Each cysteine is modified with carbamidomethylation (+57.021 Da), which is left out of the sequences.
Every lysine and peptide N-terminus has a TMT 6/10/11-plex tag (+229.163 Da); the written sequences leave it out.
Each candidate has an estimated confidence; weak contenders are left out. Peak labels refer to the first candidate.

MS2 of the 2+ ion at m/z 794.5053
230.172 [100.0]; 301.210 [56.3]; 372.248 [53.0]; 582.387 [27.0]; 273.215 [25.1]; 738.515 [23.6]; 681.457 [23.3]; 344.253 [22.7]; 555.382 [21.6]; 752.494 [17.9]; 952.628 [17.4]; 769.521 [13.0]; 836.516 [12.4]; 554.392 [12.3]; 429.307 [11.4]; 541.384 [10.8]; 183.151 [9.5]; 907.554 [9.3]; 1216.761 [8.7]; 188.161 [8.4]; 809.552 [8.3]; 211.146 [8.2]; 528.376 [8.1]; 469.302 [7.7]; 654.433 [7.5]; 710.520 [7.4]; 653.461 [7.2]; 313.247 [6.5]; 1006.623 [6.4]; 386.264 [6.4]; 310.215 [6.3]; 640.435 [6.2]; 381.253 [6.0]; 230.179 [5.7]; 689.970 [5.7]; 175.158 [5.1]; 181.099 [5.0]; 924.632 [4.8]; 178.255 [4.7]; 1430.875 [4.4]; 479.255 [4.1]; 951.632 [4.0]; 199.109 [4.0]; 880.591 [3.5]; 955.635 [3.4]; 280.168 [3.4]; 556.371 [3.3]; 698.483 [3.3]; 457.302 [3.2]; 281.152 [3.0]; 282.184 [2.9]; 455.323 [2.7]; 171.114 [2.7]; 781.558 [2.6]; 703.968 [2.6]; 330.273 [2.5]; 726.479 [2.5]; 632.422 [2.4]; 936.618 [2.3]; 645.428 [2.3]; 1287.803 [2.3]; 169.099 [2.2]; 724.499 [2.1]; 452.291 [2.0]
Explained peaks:
169.099 → int. AP
171.114 → int. VA
181.099 → int. PT-H2O
183.151 → int. PI-CO
199.109 → int. PT
211.146 → int. PI
230.172 → intact tag
273.215 → a1
281.152 → y2
282.184 → int. API
301.210 → b1
310.215 → int. PIV
344.253 → a2
372.248 → b2
381.253 → int. APIV
429.307 → int. AK
455.323 → int. KP
469.302 → b3
479.255 → y4
528.376 → int. VAK
554.392 → a4
555.382 → b7^2
556.371 → int. KPT
582.387 → b4
645.428 → b9-H2O^2
653.461 → a5
654.433 → b9^2
681.457 → b5
703.968 → b10^2
724.499 → a6
738.515 → int. PIVAK
752.494 → b6
836.516 → y5
907.554 → y6
1006.623 → y7
1216.761 → y9
1287.803 → y10
Peptide call: AAPIVAKPTVY 0.99
PTMs: only the fixed ones | Explained intensity: 78% | Observed mass: 1586.996 Da

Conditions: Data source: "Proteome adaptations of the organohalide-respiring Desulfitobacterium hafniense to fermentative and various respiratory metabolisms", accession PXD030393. The origin of the sample is Desulfitobacterium hafniense DCB-2. Sample details: strain: DCB-2; material: cells; extract: OFF-Gel peptide fraction; fraction: 12. Peptides were produced with trypsin as the protease. Run on Orbitrap Fusion Lumos, fragmented with HCD.